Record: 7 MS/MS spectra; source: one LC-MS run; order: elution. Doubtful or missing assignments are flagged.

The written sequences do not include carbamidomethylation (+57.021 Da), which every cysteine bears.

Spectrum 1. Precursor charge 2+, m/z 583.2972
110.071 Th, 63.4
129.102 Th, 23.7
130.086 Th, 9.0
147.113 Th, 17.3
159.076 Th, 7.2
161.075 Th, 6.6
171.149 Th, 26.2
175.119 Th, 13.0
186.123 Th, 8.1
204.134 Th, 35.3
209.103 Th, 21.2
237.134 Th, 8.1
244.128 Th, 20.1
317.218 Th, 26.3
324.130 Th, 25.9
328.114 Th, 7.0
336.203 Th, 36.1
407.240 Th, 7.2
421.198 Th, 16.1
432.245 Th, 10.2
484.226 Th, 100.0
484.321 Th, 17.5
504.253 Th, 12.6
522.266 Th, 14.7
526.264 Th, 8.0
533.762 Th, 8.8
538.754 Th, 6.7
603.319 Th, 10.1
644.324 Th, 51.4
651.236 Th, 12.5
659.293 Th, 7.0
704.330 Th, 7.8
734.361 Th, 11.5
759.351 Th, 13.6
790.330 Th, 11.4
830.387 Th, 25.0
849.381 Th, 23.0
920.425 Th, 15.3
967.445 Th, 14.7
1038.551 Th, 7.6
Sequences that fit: {"VVHADPDDLGK": 0.99}
Fragment ions:
H immonium: 110.071
y1-H2O: 129.102
y1-NH3: 130.086
y1: 147.113
a2: 171.149
y2-H2O: 186.123
y2: 204.134
int(HA): 209.103
int(VH): 237.134
y3: 317.218
int(HAD): 324.130
int(DPD): 328.114
b3: 336.203
b4: 407.240
y4: 432.245
y9 2+: 484.226
b5-H2O: 504.253
b5: 522.266
y10 2+: 533.762
y6: 644.324
y7: 759.351
y8: 830.387
b8: 849.381
y9: 967.445

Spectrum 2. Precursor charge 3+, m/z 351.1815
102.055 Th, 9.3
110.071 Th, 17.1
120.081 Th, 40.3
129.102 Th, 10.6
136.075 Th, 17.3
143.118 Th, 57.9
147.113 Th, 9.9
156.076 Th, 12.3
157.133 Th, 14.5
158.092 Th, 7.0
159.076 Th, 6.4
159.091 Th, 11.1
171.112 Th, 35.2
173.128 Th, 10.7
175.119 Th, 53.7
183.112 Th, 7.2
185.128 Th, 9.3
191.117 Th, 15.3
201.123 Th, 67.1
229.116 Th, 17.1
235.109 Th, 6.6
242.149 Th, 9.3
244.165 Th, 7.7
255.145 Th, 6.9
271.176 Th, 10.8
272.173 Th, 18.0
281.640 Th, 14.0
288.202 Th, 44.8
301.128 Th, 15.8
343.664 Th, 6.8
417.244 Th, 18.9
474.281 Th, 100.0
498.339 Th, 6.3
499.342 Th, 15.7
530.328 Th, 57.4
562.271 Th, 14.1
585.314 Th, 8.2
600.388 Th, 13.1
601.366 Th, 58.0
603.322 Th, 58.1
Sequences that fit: {"TGLAFPHTAH": 0.30}
Fragment ions:
H immonium: 110.071
F immonium: 120.081
y1: 156.076
b2: 159.076
a3: 244.165
y5 2+: 281.640
y5: 562.271

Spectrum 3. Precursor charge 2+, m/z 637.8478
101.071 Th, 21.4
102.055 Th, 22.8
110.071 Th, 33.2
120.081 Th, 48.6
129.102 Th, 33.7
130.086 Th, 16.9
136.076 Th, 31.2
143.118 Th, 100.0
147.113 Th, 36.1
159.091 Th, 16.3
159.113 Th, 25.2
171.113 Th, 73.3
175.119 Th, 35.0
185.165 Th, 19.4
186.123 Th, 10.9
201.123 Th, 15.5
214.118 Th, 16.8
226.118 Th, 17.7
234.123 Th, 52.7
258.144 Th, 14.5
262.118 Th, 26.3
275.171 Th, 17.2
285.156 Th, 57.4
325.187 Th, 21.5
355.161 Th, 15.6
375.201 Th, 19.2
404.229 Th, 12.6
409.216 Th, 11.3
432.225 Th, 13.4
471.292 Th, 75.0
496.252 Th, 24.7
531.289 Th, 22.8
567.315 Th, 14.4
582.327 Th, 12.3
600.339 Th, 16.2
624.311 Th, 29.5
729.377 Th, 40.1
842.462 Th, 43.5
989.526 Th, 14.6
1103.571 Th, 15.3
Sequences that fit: {"AVNFLEEPVQK as its M+1 isotope": 0.99}
Fragment ions:
Q immonium: 101.071
E immonium: 102.055
F immonium: 120.081
y1-H2O: 129.102
y1-NH3: 130.086
a2: 143.118
y1: 147.113
b2: 171.113
int(VN-CO): 186.123
int(VN): 214.118
int(NF-CO): 234.123
y2-NH3: 258.144
int(NF): 262.118
y2: 275.171
b3: 285.156
int(PVQ): 325.187
int(NFL): 375.201
a4: 404.229
b4: 432.225
y4: 471.292
y5-H2O: 582.327
y5: 600.339
y6: 729.377
y7: 842.462
y8: 989.526
y9: 1103.571

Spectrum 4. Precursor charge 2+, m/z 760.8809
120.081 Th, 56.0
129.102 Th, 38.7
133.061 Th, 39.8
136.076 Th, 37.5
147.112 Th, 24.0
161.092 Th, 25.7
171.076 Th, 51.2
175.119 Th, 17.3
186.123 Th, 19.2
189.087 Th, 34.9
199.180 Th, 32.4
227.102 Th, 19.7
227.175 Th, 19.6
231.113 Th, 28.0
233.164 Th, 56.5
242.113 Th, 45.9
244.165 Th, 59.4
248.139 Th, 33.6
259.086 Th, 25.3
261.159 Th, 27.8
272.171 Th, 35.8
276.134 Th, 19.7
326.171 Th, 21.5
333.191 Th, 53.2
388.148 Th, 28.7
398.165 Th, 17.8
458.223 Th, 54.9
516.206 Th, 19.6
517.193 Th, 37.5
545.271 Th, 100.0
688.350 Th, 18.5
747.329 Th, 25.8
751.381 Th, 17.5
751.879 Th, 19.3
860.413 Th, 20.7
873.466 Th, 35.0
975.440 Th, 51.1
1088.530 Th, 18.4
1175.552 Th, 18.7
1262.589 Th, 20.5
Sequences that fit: {"LFENTEVSLEDPK": 0.70}
Fragment ions:
F immonium: 120.081
y1-H2O: 129.102
y1: 147.112
a2: 233.164
y2: 244.165
b2: 261.159
y6: 688.350
p-H2O 2+: 751.879

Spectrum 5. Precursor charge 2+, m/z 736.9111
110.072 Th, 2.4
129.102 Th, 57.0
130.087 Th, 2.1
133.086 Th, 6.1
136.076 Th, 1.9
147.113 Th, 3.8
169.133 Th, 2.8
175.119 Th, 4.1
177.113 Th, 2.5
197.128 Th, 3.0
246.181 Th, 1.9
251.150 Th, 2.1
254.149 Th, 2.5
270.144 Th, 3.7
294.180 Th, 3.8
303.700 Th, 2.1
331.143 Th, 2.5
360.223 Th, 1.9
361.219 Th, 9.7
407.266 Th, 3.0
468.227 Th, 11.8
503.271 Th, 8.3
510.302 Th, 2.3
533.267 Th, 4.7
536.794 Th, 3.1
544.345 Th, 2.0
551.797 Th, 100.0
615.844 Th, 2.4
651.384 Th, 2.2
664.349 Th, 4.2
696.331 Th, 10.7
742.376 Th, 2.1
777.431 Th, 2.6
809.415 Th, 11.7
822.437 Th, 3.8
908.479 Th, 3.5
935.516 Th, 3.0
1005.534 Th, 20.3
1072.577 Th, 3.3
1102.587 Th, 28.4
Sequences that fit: {"VSTLHLYDIANVK": 0.90}
Fragment ions:
H immonium: 110.072
y1-H2O: 129.102
y1-NH3: 130.087
Y immonium: 136.076
y1: 147.113
y2: 246.181
b3-H2O: 270.144
y3: 360.223
y9 2+: 536.794
y5: 544.345
b6: 651.384
y7: 822.437
y8: 935.516
y9: 1072.577

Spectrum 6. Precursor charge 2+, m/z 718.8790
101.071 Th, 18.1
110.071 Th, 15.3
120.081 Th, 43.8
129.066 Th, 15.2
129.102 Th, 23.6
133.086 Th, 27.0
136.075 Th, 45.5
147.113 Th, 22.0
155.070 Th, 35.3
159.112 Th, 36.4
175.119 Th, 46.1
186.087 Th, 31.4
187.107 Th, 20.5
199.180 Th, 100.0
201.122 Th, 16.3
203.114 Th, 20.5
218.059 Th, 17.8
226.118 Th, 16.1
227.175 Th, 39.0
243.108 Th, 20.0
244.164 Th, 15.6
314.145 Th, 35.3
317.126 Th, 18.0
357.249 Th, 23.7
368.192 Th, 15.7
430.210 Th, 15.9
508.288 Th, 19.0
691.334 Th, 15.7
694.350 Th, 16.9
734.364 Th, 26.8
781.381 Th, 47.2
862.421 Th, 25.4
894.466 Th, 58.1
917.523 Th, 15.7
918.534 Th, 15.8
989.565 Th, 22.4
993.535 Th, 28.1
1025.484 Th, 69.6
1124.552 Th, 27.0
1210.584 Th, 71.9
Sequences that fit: {"IIGCVLSADVYAR": 0.99}
Fragment ions:
Y immonium: 136.075
y1: 175.119
a2: 199.180
b2: 227.175
int(GCV): 317.126
int(IGCV): 430.210
y4: 508.288
y6: 694.350
y7: 781.381
y8: 894.466
y9: 993.535
y11: 1210.584

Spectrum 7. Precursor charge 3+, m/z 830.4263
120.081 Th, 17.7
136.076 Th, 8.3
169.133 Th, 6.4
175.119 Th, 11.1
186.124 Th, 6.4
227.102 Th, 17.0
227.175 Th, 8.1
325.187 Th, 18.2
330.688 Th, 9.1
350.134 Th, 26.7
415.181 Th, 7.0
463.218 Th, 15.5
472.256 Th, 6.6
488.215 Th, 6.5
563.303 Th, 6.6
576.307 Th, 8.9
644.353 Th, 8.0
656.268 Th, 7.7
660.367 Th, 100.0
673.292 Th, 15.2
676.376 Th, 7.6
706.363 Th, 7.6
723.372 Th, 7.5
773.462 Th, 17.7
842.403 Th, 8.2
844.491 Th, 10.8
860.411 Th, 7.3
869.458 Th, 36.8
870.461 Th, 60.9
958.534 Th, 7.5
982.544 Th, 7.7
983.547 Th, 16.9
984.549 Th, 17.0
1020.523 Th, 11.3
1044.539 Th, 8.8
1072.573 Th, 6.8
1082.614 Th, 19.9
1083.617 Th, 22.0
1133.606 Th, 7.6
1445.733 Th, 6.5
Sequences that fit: {"PVQFTAESLAPEFNNAIPSSLTR": 0.99}
Fragment ions:
F immonium: 120.081
a2: 169.133
y1: 175.119
y3-H2O 2+: 186.124
int(PE): 227.102
b3: 325.187
y6 2+: 330.688
b4: 472.256
int(PEFN): 488.215
y6: 660.367
int(PEFNNA): 673.292
y13 2+: 723.372
y7: 773.462
b8-H2O: 842.403
y8: 844.491
b8: 860.411
y9: 958.534
b10: 1044.539
y10: 1072.573
y13: 1445.733

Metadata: The sample comes from Arabidopsis thaliana. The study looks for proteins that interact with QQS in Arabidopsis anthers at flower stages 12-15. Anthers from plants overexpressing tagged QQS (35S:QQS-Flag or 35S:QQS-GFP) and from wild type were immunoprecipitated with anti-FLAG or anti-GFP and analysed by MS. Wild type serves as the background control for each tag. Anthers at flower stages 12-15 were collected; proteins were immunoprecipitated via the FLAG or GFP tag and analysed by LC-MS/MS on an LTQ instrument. Sample conditions: material: anthers; time: flower stage 12-15; genotype: wild type; extract: anti-FLAG immunoprecipitation. Enzyme: trypsin. Acquisition: HCD on LTQ.